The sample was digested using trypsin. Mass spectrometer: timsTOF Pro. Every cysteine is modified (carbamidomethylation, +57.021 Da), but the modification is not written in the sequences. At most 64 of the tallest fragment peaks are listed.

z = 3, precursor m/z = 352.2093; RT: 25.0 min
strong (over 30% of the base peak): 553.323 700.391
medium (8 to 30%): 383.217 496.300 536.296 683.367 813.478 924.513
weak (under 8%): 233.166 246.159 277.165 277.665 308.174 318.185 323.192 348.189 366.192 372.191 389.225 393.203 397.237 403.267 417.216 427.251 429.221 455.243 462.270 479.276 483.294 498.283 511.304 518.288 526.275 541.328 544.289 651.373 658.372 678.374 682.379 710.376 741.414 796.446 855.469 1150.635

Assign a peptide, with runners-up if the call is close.
LQLFGLHAR (confidence 99%)

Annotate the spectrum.
y2: 246.159
y5^2+: 277.165
GLH internal: 308.174
LFG internal: 318.185
y3-NH3: 366.192
y3: 383.217
FGLH internal: 455.243
y4-NH3: 479.276
y4: 496.300
y5-NH3: 536.296
y5: 553.323
y6-NH3: 683.367
y6: 700.391
y7-NH3: 796.446
y7: 813.478
y8-NH3: 924.513

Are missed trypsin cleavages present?
Count: 0.

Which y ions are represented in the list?
y2, y3, y4, y5, y6 and y7.